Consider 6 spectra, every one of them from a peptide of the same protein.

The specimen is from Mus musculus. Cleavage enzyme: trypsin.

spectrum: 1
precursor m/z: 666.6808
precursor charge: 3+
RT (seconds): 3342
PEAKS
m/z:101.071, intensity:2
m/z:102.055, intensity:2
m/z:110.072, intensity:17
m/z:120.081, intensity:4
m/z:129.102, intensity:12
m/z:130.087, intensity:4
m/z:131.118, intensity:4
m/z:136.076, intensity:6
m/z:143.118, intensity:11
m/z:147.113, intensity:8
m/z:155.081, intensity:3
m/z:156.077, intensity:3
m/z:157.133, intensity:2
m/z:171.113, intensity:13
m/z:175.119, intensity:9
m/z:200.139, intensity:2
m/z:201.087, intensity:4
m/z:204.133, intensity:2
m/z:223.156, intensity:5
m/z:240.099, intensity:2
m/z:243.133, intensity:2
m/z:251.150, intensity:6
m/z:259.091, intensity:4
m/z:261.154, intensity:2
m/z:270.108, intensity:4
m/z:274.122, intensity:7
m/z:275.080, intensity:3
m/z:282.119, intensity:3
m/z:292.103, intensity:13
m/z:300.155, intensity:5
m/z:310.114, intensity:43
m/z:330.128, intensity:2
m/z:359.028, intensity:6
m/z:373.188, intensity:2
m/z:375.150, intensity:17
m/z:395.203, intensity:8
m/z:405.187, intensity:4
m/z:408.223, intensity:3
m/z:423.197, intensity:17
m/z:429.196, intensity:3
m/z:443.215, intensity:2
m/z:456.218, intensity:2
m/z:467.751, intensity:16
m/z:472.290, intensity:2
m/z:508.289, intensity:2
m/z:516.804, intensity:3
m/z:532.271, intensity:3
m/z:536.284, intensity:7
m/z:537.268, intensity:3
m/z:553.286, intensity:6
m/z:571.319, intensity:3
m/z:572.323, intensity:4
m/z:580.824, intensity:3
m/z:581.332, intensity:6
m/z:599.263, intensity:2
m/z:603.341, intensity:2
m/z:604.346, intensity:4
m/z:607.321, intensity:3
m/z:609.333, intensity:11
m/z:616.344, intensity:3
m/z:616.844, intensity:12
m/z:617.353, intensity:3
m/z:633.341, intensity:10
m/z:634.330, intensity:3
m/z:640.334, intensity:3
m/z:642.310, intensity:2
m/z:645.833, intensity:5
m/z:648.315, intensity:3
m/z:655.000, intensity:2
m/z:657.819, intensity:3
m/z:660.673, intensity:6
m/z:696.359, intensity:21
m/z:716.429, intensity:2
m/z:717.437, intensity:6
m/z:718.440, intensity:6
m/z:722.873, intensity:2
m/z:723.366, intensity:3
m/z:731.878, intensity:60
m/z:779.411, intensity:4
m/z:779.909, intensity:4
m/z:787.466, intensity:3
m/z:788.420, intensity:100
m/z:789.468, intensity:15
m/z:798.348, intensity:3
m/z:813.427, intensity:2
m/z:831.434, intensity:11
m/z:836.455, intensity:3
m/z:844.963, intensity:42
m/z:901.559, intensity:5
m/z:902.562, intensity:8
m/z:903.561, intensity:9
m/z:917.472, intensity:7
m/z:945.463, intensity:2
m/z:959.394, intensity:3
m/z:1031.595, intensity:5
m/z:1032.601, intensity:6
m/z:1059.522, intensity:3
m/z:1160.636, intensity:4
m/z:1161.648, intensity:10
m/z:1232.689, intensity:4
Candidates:
1. GDHLLATNLEPQRPSHGR - 0.99
Matched peaks: 101.071 (immonium Q); 102.055 (immonium E); 110.072 (immonium H); 175.119 (y1+); 223.156 (internal HL-CO); 243.133 (internal LE); 251.150 (internal HL); 282.119 (a3+); 292.103 (b3-H2O+); 310.114 (b3+); 395.203 (a4+); 405.187 (b4-H2O+); 423.197 (b4+); 467.751 (y8++); 508.289 (a5+); 532.271 (y9++); 536.284 (b5+); 553.286 (y5+); 607.321 (b6+); 609.333 (y16+++); 645.833 (y11++); 660.673 (precursor-H2O+++); 696.359 (y12++); 722.873 (y13-H2O++); 731.878 (y13++); 779.411 (y14-H2O++); 779.909 (y14-NH3++); 788.420 (y14++); 836.455 (y15-NH3++); 844.963 (y15++)

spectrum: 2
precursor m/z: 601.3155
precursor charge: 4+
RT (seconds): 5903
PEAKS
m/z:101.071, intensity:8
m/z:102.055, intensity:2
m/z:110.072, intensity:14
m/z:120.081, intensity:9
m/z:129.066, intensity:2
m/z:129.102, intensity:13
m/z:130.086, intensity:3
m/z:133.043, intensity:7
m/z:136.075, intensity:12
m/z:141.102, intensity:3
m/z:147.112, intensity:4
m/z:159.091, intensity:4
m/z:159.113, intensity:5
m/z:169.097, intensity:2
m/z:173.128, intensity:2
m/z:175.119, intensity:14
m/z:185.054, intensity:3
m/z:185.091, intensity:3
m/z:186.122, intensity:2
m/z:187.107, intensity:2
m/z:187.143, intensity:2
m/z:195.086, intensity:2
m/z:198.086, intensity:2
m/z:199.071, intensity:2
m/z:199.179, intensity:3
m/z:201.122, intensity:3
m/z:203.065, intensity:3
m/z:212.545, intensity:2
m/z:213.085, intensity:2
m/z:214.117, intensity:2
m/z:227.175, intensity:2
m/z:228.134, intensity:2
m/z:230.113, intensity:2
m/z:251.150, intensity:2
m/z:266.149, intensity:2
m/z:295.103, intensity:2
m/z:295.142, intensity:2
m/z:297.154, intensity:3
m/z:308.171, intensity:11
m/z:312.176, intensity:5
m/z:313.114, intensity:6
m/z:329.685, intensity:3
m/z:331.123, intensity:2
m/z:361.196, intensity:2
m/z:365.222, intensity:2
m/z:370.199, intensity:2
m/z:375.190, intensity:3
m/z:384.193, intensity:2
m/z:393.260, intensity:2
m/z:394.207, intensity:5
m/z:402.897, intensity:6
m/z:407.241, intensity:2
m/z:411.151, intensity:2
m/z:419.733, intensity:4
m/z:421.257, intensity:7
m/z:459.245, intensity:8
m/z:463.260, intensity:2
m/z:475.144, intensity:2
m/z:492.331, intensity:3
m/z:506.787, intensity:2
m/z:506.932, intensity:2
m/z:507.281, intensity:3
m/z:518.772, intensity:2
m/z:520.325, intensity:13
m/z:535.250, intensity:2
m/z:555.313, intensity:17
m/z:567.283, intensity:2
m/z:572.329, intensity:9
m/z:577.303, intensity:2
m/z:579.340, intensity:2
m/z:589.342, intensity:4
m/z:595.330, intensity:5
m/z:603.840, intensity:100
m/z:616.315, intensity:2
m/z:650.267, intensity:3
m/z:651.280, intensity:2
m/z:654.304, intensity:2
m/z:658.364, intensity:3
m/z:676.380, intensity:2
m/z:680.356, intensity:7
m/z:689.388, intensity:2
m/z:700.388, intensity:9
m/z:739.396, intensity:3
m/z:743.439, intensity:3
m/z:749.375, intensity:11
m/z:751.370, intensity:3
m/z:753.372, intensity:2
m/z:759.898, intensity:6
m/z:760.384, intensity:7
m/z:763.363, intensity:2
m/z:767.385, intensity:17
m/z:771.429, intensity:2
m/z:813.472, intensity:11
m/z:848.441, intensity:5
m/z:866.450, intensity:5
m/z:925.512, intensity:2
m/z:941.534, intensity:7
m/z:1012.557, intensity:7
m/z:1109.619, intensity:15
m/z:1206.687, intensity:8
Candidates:
1. LGHLVC[Carbamidomethyl]SVQSDPPAQLQLFHR - 0.99
Matched peaks: 101.071 (immonium Q); 110.072 (immonium H); 120.081 (immonium F); 133.043 (immonium C(cam)); 141.102 (internal PA-CO); 159.113 (internal SV-CO); 169.097 (internal PA); 175.119 (y1+); 185.054 (internal SD-H2O); 185.091 (internal DP-CO); 187.107 (internal SV); 195.086 (internal GH); 203.065 (internal SD); 213.085 (internal DP); 228.134 (internal VQ); 251.150 (internal HL); 266.149 (internal PPA); 297.154 (internal PAQ); 308.171 (b3+); 312.176 (y2+); 313.114 (internal QSD-H2O); 331.123 (internal QSD); 375.190 (b7-H2O++); 384.193 (b7++); 393.260 (a4+); 394.207 (internal PPAQ); 402.897 (y10+++); 407.241 (y6++); 421.257 (b4+); 459.245 (y3+); 492.331 (a5+); 506.787 (y8++); 520.325 (b5+); 555.313 (y9++); 572.329 (y4+); 595.330 (y10-NH3++); 603.840 (y10++); 680.356 (b6+); 700.388 (y5+); 739.396 (a7+); 749.375 (b7-H2O+); 759.898 (y13-H2O++); 760.384 (y13-NH3++); 767.385 (b7+); 813.472 (y6+); 848.441 (b8-H2O+); 866.450 (b8+); 941.534 (y7+); 1012.557 (y8+); 1109.619 (y9+); 1206.687 (y10+)

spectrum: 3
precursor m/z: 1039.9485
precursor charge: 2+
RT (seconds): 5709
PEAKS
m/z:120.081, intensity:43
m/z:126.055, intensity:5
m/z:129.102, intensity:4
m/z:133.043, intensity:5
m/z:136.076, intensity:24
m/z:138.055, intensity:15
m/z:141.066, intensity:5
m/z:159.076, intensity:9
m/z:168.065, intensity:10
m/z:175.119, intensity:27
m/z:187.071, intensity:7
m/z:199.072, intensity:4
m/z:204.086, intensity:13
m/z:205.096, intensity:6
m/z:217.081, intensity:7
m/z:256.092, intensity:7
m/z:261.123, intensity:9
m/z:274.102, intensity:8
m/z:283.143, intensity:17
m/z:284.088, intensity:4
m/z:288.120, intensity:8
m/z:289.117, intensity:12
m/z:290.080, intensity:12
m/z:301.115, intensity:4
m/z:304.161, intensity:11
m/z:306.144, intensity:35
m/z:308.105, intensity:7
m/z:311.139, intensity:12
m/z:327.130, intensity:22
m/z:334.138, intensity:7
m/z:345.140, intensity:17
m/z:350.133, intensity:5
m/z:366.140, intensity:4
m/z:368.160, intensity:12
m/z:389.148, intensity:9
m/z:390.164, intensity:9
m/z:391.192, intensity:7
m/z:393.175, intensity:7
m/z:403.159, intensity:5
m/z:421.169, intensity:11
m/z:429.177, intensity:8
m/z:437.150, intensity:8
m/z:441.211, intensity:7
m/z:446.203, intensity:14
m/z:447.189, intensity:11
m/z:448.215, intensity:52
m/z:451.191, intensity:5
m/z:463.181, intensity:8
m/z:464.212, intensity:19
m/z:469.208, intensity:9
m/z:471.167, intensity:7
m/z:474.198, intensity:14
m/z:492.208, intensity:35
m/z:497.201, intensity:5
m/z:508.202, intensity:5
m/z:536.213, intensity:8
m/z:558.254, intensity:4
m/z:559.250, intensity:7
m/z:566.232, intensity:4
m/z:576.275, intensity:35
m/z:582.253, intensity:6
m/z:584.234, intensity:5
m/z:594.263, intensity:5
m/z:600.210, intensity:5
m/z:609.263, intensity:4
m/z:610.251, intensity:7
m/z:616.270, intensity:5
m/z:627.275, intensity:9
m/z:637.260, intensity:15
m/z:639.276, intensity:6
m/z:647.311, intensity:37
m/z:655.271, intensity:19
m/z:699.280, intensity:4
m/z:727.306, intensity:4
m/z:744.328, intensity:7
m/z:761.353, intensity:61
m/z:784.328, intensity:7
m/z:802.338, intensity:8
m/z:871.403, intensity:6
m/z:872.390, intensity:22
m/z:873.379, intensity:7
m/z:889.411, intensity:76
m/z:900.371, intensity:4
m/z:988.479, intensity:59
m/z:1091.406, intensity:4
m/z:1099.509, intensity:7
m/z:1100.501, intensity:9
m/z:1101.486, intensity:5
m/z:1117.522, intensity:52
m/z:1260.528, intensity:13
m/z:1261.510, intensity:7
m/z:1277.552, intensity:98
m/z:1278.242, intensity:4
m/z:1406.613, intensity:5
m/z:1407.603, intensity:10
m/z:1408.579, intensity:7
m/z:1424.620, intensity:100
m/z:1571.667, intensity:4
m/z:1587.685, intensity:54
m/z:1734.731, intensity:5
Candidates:
1. ADTGFYFC[Carbamidomethyl]EVQNAQGSER - 0.99
Matched peaks: 120.081 (immonium F); 133.043 (immonium C(cam)); 136.076 (immonium Y); 159.076 (a2+); 175.119 (y1+); 187.071 (b2+); 199.072 (internal DT-H2O); 205.096 (internal GF); 217.081 (internal DT); 256.092 (internal DTG-H2O); 274.102 (internal DTG); 283.143 (internal FY-CO); 288.120 (b3+); 290.080 (internal C[Carbamidomethyl]E); 304.161 (y2+); 306.144 (internal TGF); 308.105 (internal FC[Carbamidomethyl]); 311.139 (internal FY); 327.130 (b4-H2O+); 345.140 (b4+); 368.160 (internal GFY); 389.148 (internal C[Carbamidomethyl]EV); 391.192 (y3+); 421.169 (internal DTGF); 437.150 (internal FC[Carbamidomethyl]E); 448.215 (y4+); 464.212 (a5+); 469.208 (internal TGFY); 471.167 (internal YFC[Carbamidomethyl]); 474.198 (b5-H2O+); 492.208 (b5+); 536.213 (internal FC[Carbamidomethyl]EV); 559.250 (y5-NH3+); 576.275 (y5+); 600.210 (internal YFC[Carbamidomethyl]E); 627.275 (a6+); 637.260 (b6-H2O+); 639.276 (y11++); 647.311 (y6+); 655.271 (b6+); 744.328 (y7-NH3+); 761.353 (y7+); 784.328 (b7-H2O+); 802.338 (b7+); 871.403 (y8-H2O+); 872.390 (y8-NH3+); 889.411 (y8+); 988.479 (y9+); 1091.406 (b9+); 1099.509 (y10-H2O+); 1100.501 (y10-NH3+); 1117.522 (y10+); 1260.528 (y11-NH3+); 1277.552 (y11+); 1406.613 (y12-H2O+); 1407.603 (y12-NH3+); 1424.620 (y12+); 1587.685 (y13+)

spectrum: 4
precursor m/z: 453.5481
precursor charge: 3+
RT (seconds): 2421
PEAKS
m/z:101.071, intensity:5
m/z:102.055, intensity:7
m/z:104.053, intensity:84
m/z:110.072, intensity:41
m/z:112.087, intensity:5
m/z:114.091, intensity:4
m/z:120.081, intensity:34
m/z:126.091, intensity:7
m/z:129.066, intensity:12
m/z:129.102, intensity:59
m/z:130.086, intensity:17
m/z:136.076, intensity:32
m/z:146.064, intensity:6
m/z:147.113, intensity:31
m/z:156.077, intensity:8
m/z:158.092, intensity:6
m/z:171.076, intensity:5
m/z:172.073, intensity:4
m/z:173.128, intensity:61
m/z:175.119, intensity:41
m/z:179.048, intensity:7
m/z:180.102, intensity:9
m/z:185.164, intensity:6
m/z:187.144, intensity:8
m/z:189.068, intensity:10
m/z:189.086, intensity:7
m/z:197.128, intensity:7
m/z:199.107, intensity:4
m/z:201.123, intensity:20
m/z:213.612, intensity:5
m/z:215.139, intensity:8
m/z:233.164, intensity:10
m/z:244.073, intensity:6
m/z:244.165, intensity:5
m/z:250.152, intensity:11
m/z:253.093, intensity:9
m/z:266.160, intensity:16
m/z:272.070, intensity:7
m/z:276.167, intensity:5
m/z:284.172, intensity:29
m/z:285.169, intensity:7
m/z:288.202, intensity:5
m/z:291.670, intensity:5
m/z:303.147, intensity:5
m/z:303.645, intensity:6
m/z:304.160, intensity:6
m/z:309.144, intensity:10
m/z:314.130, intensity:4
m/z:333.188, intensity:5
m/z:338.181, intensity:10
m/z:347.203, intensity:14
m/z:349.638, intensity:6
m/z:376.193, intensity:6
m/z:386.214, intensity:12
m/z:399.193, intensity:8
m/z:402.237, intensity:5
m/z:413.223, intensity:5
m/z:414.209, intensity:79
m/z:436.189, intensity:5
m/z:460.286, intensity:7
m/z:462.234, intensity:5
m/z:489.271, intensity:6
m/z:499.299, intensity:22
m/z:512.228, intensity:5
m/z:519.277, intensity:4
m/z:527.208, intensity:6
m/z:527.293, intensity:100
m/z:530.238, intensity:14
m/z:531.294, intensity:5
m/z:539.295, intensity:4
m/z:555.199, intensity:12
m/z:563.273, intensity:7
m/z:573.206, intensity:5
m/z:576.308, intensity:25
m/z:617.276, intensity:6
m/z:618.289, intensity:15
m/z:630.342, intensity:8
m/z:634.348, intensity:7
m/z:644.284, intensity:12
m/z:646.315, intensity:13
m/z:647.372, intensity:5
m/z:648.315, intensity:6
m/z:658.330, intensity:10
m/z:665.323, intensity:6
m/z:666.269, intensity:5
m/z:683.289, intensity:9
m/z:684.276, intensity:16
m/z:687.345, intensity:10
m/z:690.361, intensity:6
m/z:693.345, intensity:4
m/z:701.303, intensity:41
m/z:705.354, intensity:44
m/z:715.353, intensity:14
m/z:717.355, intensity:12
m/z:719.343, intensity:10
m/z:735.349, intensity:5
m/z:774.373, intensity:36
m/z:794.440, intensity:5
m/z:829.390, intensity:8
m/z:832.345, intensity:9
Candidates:
1. GRAELMGNMDHK - 0.99
Matched peaks: 102.055 (immonium E); 104.053 (immonium M); 110.072 (immonium H); 112.087 (immonium R-NH3); 129.102 (y1-H2O+); 130.086 (y1-NH3+); 147.113 (y1+); 266.160 (y2-H2O+); 284.172 (y2+); 285.169 (b3+); 314.130 (y5-NH3++); 386.214 (a4+); 399.193 (y3+); 414.209 (b4+); 499.299 (a5+); 512.228 (y4-H2O+); 527.293 (b5+); 530.238 (y4+); 630.342 (a6+); 644.284 (y5+); 658.330 (b6+); 683.289 (y6-H2O+); 684.276 (y6-NH3+); 701.303 (y6+); 715.353 (b7+); 829.390 (b8+); 832.345 (y7+)

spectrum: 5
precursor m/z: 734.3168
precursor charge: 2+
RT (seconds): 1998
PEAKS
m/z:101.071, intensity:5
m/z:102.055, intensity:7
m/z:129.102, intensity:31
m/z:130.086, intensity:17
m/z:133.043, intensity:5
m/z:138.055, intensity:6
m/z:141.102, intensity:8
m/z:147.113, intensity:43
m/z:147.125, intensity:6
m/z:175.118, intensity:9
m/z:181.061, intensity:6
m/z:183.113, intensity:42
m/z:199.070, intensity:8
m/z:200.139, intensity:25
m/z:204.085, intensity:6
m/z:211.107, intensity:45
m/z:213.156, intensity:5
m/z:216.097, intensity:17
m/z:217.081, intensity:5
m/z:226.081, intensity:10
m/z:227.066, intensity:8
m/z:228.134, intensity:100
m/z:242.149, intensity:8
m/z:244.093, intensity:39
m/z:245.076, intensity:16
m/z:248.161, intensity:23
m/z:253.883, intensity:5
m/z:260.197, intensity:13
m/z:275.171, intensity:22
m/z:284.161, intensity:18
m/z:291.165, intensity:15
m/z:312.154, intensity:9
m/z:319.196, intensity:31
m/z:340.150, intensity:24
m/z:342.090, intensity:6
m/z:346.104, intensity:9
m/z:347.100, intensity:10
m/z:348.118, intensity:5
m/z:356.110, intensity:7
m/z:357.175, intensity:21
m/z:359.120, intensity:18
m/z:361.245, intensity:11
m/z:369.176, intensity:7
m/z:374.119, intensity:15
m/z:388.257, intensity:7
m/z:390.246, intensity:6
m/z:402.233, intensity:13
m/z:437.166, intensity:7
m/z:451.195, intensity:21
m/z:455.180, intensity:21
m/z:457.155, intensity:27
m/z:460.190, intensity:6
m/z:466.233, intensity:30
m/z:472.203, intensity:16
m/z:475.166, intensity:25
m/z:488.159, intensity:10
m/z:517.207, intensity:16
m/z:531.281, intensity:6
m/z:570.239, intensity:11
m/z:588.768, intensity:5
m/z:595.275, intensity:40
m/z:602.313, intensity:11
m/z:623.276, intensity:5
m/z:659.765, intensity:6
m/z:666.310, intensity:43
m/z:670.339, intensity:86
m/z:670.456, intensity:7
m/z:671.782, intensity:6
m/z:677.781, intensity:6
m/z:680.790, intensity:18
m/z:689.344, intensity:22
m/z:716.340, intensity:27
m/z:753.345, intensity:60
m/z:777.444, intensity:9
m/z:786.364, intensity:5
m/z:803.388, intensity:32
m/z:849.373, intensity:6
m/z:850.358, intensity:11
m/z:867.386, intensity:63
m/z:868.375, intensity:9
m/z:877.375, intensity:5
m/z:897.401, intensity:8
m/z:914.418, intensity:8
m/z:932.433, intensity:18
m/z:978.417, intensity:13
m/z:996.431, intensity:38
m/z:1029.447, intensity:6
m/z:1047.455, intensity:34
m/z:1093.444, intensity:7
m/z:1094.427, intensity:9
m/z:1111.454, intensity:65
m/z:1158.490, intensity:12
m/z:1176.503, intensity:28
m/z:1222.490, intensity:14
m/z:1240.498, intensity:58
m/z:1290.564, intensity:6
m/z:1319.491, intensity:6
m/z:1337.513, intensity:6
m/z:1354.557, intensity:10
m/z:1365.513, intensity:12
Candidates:
1. LNEDENSAEM[Oxidation]ATK - 0.99
Matched peaks: 102.055 (immonium E); 129.102 (y1-H2O+); 130.086 (y1-NH3+); 147.113 (y1+); 200.139 (a2+); 211.107 (b2-NH3+); 216.097 (internal NE-CO); 217.081 (internal ED-CO); 226.081 (internal NE-H2O); 227.066 (internal ED-H2O); 228.134 (b2+); 244.093 (internal NE); 245.076 (internal ED); 248.161 (y2+); 319.196 (y3+); 340.150 (b3-NH3+); 356.110 (internal EDE-H2O); 357.175 (b3+); 359.120 (internal NED); 374.119 (internal EDE); 402.233 (y4-CH4SO+); 455.180 (b4-NH3+); 466.233 (y4+); 472.203 (b4+); 488.159 (internal NEDE); 595.275 (y5+); 602.313 (y6-CH4SO+); 666.310 (y6+); 677.781 (y12++); 689.344 (y7-CH4SO+); 753.345 (y7+); 803.388 (y8-CH4SO+); 849.373 (y8-H2O+); 850.358 (y8-NH3+); 867.386 (y8+); 932.433 (y9-CH4SO+); 978.417 (y9-H2O+); 996.431 (y9+); 1047.455 (y10-CH4SO+); 1093.444 (y10-H2O+); 1094.427 (y10-NH3+); 1111.454 (y10+); 1176.503 (y11-CH4SO+); 1222.490 (y11-H2O+); 1240.498 (y11+); 1337.513 (y12-NH3+)

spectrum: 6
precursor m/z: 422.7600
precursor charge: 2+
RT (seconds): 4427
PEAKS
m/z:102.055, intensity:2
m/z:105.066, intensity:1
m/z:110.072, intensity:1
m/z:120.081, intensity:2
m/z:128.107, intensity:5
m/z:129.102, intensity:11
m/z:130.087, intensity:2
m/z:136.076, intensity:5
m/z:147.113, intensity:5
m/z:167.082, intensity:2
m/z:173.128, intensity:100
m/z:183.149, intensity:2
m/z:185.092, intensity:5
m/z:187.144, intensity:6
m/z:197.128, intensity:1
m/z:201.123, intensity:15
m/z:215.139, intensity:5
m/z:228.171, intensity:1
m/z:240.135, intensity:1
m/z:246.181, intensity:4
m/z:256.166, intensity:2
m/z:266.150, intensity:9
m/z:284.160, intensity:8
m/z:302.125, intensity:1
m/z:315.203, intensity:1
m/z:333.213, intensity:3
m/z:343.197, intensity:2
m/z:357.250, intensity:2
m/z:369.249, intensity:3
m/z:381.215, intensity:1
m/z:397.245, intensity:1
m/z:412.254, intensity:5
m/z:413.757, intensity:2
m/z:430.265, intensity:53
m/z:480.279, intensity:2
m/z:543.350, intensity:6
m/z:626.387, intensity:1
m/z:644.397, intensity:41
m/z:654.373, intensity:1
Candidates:
1. SITLPSVK - 0.99
Matched peaks: 129.102 (y1-H2O+); 130.087 (y1-NH3+); 147.113 (y1+); 167.082 (internal PS-H2O); 173.128 (a2+); 185.092 (internal PS); 187.144 (internal IT-CO); 197.128 (internal IT-H2O); 201.123 (b2+); 215.139 (internal IT); 228.171 (y2-H2O+); 246.181 (y2+); 284.160 (b3-H2O+); 315.203 (y3-H2O+); 333.213 (y3+); 397.245 (b4-H2O+); 412.254 (y4-H2O+); 413.757 (precursor-H2O++); 430.265 (y4+); 543.350 (y5+); 626.387 (y6-H2O+); 644.397 (y6+)

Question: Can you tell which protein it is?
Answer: Sialoadhesin (Siglec1, Q62230).